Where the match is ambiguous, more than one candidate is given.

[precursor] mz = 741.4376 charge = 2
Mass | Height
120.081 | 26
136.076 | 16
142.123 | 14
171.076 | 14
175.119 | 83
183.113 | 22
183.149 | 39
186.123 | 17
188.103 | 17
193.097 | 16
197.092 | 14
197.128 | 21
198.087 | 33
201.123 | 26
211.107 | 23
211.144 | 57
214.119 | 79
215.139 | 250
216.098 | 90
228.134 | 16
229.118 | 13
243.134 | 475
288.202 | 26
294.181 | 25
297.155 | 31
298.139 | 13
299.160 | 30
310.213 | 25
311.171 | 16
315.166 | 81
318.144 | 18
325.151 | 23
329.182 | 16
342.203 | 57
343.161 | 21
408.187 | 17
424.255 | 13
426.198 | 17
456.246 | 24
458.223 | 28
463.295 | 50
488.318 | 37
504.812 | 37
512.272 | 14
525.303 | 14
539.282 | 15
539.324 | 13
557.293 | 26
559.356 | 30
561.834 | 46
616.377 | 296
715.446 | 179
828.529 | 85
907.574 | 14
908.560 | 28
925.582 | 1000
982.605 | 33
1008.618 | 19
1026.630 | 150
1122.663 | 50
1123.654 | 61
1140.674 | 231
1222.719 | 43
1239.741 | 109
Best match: LQ[Deamidated]VNTPLVGASLLR [98%]
Modified residues: deamidation on Q2
Monoisotopic mass: 1480.8613 Da
Bonds covered: 11 of 13
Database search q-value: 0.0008
Taxon: Homo sapiens
Measured neutral mass: 1480.861 Da
Peak assignments: 175.119 y1+; 183.113 internal-SL-H2O; 183.149 internal-PL-CO; 186.123 internal-VN-CO; 188.103 internal-NT-CO; 198.087 internal-NT-H2O; 201.123 internal-SL; 211.144 internal-PL; 214.119 internal-VN; 215.139 a2+; 216.098 internal-NT; 228.134 internal-VGA; 229.118 internal-Q[Deamidated]V; 243.134 b2+; 288.202 y2+; 297.155 internal-VNT-H2O; 310.213 internal-PLV; 315.166 internal-VNT; 329.182 internal-GASL; 342.203 b3+; 343.161 internal-Q[Deamidated]VN; 456.246 b4+; 463.295 y9++; 488.318 y4+; 504.812 y10-H2O++; 525.303 internal-PLVGAS; 539.282 b5-H2O+; 557.293 b5+; 559.356 y5+; 561.834 y11-H2O++; 616.377 y6+; 715.446 y7+; 828.529 y8+; 907.574 y9-H2O+; 908.560 y9-NH3+; 925.582 y9+; 1008.618 y10-H2O+; 1026.630 y10+; 1122.663 y11-H2O+; 1123.654 y11-NH3+; 1140.674 y11+; 1222.719 y12-NH3+; 1239.741 y12+

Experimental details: Species sampled: Homo sapiens. Protease used: trypsin. Acquisition was done on Q Exactive HF.